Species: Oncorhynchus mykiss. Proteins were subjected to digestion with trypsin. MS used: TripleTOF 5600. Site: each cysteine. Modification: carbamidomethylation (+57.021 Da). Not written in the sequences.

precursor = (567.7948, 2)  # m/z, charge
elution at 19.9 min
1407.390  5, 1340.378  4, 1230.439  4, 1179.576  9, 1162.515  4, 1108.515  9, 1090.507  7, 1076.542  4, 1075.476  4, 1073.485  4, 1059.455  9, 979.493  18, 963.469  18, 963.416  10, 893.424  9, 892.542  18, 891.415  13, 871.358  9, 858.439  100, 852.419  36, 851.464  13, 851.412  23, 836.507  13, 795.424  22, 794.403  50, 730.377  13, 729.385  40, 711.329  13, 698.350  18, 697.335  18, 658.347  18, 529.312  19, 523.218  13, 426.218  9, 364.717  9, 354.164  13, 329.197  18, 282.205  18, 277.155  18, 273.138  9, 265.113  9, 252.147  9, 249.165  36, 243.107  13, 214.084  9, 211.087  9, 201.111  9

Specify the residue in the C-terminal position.
Lysine [K].

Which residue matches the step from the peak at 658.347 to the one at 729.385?
Difference 71.038, in line with alanine (A) (residue mass 71.037).

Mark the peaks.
{"277.155": "b(2)", "529.312": "y(4)", "658.347": "y(5)", "729.385": "y(6)", "858.439": "y(7)", "891.415": "b(7)"}

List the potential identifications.
YIEAEERPK [99%]

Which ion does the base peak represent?
At m/z 858.439 the ion is y(7), which denotes the last 7 residues (EAEERPK), charge 1+.

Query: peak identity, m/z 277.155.
Peak at m/z 277.155, assigned b(2): the first 2 residues (YI), charge 1+.